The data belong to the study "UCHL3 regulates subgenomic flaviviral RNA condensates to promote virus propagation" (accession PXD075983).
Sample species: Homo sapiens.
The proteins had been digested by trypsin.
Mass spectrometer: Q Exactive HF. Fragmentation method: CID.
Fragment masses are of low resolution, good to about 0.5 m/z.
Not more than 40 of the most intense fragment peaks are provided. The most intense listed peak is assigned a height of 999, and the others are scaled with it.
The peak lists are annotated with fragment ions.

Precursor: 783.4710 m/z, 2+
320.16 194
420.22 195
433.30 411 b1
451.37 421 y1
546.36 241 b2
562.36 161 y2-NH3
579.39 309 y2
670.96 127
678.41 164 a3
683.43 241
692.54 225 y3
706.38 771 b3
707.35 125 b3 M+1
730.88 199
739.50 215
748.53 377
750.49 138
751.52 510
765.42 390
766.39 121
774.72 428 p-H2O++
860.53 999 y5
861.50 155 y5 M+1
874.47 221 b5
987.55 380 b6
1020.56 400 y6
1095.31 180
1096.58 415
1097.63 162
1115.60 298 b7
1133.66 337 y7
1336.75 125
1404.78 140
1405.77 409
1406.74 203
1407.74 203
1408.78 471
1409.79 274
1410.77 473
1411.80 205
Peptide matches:
- [+304.2071]-QLC[+57.0215]PAIQK[+304.2071], near certain, 99%
Modifications: a TMTpro tag on the N-terminus, carbamidomethylation on C3 and a TMTpro tag on K8
Chemical formula: C57[13C]14H122N14[15N]4O18S
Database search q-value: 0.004
Protein's organism: Homo sapiens